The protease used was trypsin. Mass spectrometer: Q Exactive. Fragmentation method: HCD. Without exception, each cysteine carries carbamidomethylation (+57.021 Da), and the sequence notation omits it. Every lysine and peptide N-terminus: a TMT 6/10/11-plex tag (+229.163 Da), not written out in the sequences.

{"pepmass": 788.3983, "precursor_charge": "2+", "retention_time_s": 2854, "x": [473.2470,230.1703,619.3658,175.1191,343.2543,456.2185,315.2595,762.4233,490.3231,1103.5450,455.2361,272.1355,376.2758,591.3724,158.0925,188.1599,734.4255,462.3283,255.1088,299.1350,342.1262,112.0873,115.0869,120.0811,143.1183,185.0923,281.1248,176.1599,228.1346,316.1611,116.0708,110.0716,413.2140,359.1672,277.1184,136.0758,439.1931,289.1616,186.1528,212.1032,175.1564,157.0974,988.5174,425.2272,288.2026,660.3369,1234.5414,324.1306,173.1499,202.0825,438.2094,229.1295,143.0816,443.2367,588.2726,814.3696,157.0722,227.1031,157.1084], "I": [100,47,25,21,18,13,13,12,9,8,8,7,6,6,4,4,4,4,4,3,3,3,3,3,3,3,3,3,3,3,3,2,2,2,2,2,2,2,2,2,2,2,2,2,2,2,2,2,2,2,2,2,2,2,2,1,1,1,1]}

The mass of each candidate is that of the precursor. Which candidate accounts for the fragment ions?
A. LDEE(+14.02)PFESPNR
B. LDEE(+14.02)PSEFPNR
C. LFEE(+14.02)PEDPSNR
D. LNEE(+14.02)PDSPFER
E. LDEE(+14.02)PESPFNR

LFEE(+14.02)PEDPSNR, choice C. b and y ions matched in the spectrum: 5 for A, 3 for B, 11 for C, 2 for D and 3 for E.

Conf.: highly likely
Fragment matches: imm(R-NH3) = 112.0873, imm(F) = 120.0811, internal-PS-CO = 157.0974, y1-H2O = 157.1084, y1-NH3 = 158.0925, y1 = 175.1191, internal-PS = 185.0923, internal-SN = 202.0825, internal-PE = 227.1031, cleaved tag = 230.1703, y2-NH3 = 272.1355, internal-FE = 277.1184, internal-PSN-H2O = 281.1248, y2 = 289.1616, internal-PSN = 299.1350, a1 = 315.2595, b1 = 343.2543, y4-H2O = 455.2361, y4-NH3 = 456.2185, a2 = 462.3283, y4 = 473.2470, b2 = 490.3231, y5 = 588.2726, a3 = 591.3724, b3 = 619.3658, a4 = 734.4255, b4 = 762.4233, y7 = 814.3696, b6 = 988.5174, b7 = 1103.5450